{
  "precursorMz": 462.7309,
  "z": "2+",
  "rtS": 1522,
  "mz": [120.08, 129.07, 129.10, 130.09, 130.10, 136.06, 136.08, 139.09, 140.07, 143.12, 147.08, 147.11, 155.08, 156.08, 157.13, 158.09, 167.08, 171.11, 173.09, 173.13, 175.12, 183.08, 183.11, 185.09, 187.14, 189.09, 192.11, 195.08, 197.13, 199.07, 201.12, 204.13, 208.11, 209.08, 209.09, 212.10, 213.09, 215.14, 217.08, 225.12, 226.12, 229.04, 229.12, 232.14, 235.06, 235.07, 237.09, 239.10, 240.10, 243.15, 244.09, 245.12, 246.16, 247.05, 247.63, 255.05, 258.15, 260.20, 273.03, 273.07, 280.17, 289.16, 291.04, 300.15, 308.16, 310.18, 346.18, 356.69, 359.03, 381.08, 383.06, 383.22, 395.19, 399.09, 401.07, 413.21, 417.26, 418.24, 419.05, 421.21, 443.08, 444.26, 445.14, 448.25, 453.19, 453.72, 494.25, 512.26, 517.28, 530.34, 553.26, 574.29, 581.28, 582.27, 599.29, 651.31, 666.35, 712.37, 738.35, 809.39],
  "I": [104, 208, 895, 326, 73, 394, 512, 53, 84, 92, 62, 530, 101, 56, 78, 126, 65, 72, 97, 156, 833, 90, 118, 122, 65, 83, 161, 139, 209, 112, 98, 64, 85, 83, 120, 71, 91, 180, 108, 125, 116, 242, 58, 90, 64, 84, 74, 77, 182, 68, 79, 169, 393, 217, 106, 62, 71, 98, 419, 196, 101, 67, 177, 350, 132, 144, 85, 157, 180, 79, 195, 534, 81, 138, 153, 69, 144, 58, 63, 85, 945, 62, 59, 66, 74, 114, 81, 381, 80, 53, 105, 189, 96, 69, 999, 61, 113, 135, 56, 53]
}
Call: (pyro)-QTLSEHAR, 99%
Elemental formula: C38H61N13O14
Error: +1.2 ppm
Matched intensity: 30%
Bonds covered: 6 of 7
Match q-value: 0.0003
Protein: Atypical kinase COQ8A, mitochondrial (COQ8A, Q8NI60)
Organism: Homo sapiens
Precursor neutral mass: 923.447 Da
Residues whose order the peaks leave open: Q1-T2
Peak annotations: 599.29 -> y5; 175.12 -> y1; 383.22 -> y3; 246.16 -> y2; 512.26 -> y4; 300.15 -> y5^2; 356.69 -> y6^2; 195.08 -> b2-H2O; 712.37 -> y6; 308.16 -> b3-H2O; 158.09 -> y1-NH3; 185.09 -> a2; 453.72 -> parent-H2O^2; 247.63 -> y4-H2O^2; 581.28 -> y5-H2O; 213.09 -> b2; 494.25 -> y4-H2O; 395.19 -> b4-H2O; 413.21 -> b4

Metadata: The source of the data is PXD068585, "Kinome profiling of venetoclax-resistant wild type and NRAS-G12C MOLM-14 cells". Taxonomy: Homo sapiens. Experimental condition: strain: MOLM-14; material: cells; genotype: NRAS G12C; extract: multiplexed kinase inhibitor bead enrichment. Proteins were digested with trypsin. Peptides were fragmented with HCD and the spectra were recorded on Q Exactive HF.